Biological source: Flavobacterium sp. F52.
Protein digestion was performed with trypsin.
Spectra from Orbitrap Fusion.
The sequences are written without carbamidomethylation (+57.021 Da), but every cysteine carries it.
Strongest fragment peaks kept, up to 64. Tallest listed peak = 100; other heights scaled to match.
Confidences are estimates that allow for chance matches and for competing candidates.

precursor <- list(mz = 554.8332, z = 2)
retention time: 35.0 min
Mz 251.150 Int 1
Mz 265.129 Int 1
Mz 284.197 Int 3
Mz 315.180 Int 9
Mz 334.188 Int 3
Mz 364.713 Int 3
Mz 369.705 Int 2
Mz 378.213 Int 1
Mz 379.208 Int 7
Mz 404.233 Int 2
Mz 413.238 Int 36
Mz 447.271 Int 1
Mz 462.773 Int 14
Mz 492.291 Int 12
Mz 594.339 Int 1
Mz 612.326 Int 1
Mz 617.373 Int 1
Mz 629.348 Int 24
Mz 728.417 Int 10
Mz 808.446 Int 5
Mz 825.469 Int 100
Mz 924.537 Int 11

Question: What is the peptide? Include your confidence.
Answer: AIVPVHLFGR
Match probability: 0.99

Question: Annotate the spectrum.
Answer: 251.150 is int(HL) | 284.197 is b3 | 315.180 is y5++ | 334.188 is int(PVH) | 364.713 is y6++ | 379.208 is y3 | 413.238 is y7++ | 447.271 is int(PVHL) | 462.773 is y8++ | 492.291 is y4 | 594.339 is int(PVHLF) | 612.326 is y5-NH3 | 617.373 is b6 | 629.348 is y5 | 728.417 is y6 | 808.446 is y7-NH3 | 825.469 is y7 | 924.537 is y8

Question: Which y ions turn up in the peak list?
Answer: y3, y4, y5, y6, y7 and y8.

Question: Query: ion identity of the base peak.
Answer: The signal at m/z 825.469 corresponds to y7, namely the last 7 residues (PVHLFGR), charge 1+.